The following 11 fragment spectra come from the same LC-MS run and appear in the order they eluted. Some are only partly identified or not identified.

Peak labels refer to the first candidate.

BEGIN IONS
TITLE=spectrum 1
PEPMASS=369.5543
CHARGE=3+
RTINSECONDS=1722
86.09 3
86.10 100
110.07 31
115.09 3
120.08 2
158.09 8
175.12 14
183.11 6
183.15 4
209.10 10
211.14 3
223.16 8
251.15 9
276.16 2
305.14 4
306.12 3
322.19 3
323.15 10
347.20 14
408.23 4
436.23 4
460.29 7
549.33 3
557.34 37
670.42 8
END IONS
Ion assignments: no assignments
Proposed peptide: unidentified
Some peaks fit a peptide that may have been co-isolated: LNAHLPLATR, 3+, precursor 369.22. Ions: y1 (175.12); y2 (276.16); y3 (347.20); b4 (436.23); y4 (460.29); y5 (557.34); y6 (670.42)

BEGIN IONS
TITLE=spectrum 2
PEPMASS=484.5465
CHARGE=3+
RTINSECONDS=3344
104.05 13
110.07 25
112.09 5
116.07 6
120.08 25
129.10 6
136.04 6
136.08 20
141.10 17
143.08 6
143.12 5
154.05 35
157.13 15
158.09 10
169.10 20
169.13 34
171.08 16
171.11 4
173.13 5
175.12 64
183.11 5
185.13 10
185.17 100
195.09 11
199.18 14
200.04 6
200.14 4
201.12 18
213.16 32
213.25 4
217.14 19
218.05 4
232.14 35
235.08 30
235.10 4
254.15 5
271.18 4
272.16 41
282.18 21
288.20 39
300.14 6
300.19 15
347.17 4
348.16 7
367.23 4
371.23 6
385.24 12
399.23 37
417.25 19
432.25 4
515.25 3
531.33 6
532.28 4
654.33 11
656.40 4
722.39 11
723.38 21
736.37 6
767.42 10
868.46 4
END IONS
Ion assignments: no assignments
Proposed peptide: none found

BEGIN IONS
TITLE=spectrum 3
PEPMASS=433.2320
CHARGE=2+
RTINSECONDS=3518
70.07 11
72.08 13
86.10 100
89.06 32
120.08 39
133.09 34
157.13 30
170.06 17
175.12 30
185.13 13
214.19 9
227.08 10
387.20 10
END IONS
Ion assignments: no assignments
Proposed peptide: unknown

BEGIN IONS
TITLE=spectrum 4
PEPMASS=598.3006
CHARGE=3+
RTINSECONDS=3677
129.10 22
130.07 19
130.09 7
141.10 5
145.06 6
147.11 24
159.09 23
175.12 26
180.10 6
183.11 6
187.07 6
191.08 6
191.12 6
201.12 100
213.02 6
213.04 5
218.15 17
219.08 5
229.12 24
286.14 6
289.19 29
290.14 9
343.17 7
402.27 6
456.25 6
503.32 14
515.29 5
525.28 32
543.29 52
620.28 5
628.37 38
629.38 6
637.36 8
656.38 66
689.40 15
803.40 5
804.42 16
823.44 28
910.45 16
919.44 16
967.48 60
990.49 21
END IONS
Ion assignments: y1 +K (147.11); y2 +A (218.15); y3 +A (289.19); y4 +I (402.27); y5 +T (503.32); y6 +W (689.40); y7 +D (804.42); y8 +D (919.44); y9 +A (990.49); b3 +RGE (343.17); b4 +L (456.25); b5 +S (543.29); b6 +I (656.38); b7 +M[+15.9949] (803.40); y1-H2O (129.10); y1-NH3 (130.09); y2-NH3 (201.12); b5-H2O (525.28); a5 (515.29); internal-GE (187.07); internal-M[+15.9949]A-CO (191.08); internal-M[+15.9949]A (219.08); imm. W (159.09)
Proposed peptide: RGELSIM[+15.9949]ADDWTIAAK
Estimated confidence: near certain

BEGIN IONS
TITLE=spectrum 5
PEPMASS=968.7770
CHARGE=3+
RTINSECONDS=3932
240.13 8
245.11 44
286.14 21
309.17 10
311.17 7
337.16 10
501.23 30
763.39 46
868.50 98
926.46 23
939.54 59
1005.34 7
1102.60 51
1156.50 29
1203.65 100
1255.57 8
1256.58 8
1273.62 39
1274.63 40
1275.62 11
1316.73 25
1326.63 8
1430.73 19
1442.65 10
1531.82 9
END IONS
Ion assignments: no assignments
Proposed peptide: not identified

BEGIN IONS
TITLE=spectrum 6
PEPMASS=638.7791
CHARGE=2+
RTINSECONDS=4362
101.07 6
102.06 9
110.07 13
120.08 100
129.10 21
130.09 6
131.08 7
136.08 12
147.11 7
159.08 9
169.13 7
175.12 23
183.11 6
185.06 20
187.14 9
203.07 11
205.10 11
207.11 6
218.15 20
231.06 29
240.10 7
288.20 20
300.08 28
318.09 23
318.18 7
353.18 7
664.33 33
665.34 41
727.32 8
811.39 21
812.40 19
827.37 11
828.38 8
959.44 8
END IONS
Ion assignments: y1 +K (147.11); y2 +A (218.15); y6 (664.33); y7 +F (811.39); b2 +DD (231.06); b3 +S (318.09); y1-H2O (129.10); y1-NH3 (130.09); b3-H2O (300.08); a2 (203.07); imm. F (120.08); imm. Y (136.08); y6 13C (665.34)
Proposed peptide: DDSFFPYADAK with an M+1 precursor
Estimated confidence: very likely

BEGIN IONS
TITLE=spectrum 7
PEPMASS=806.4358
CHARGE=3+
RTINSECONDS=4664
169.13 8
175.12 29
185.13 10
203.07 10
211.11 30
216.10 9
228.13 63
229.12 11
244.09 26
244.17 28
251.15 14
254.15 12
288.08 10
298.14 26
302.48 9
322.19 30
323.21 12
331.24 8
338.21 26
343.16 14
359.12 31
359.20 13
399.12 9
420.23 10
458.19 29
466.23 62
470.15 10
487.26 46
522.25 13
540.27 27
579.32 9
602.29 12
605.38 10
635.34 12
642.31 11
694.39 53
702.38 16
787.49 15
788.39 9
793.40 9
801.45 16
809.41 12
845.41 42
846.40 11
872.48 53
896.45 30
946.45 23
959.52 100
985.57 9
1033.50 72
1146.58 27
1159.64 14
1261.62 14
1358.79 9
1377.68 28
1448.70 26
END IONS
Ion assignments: no assignments
Proposed peptide: no confident match

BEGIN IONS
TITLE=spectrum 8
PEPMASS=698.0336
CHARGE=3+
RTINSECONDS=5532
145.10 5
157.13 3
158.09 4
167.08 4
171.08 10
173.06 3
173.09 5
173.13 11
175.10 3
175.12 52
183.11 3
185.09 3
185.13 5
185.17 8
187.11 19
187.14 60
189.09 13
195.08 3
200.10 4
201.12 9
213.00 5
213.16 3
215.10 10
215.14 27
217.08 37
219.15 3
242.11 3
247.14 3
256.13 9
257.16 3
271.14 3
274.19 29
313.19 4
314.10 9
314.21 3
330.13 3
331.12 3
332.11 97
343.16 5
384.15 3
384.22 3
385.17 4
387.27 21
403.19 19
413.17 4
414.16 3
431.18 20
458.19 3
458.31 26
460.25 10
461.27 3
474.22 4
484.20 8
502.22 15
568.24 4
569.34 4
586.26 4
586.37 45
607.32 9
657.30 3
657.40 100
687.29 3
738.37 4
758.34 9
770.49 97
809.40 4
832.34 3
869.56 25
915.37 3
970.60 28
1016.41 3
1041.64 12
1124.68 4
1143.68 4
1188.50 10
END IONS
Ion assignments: y1 +R (175.12); y2 +V (274.19); y4 +LA (458.31); y5 +Q (586.37); y6 +A (657.40); b4 (343.16); y1-NH3 (158.09); y2-NH3 (257.16); y5-NH3 (569.34); internal-AQL (313.19); internal-AQLA (384.22)
Proposed peptide: GADVRTYAGGSAIDTAQLAVR
Estimated confidence: toss-up
Further peaks fit a co-eluting peptide: TIVFITHDLNEAMFLGDR, 3+, precursor 698.02. Ions: b2 (215.14); b3 (314.21); y4 (460.25); y5 (607.32); y6 (738.37)

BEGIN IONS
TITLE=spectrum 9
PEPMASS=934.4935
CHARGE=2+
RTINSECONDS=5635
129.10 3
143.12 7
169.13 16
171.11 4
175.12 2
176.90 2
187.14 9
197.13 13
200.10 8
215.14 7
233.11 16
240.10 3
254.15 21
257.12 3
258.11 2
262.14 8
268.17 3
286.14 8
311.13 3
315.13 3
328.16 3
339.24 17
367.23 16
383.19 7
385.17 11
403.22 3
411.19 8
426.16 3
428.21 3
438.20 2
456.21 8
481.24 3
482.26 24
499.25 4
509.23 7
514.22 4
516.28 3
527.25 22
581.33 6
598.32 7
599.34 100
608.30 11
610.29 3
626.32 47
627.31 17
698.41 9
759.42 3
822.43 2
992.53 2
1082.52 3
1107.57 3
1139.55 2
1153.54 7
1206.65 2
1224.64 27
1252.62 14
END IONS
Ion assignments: no assignments
Proposed peptide: not identified

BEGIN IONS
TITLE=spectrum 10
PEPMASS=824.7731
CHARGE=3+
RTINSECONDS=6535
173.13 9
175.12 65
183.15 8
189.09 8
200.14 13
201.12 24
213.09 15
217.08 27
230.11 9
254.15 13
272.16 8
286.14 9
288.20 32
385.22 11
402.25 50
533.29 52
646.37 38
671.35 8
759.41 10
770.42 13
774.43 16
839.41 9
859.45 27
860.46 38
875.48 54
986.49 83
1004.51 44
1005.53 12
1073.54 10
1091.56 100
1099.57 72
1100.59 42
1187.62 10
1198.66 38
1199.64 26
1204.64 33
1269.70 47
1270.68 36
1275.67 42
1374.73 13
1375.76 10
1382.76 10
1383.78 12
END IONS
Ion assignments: no assignments
Proposed peptide: none found

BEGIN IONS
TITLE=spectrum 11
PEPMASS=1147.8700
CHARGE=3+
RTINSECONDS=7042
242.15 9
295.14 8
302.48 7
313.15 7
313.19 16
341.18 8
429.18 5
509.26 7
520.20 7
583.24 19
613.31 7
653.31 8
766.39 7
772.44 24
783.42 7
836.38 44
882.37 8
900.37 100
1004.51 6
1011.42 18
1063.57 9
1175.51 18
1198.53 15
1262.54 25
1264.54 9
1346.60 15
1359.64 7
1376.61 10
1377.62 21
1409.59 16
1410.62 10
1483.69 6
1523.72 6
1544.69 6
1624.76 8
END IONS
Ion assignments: no assignments
Proposed peptide: none found

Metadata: Organism of origin: Microbacterium sp. Sample conditions: strain: HG3. enzyme=trypsin. The measurements were made on Q Exactive HF.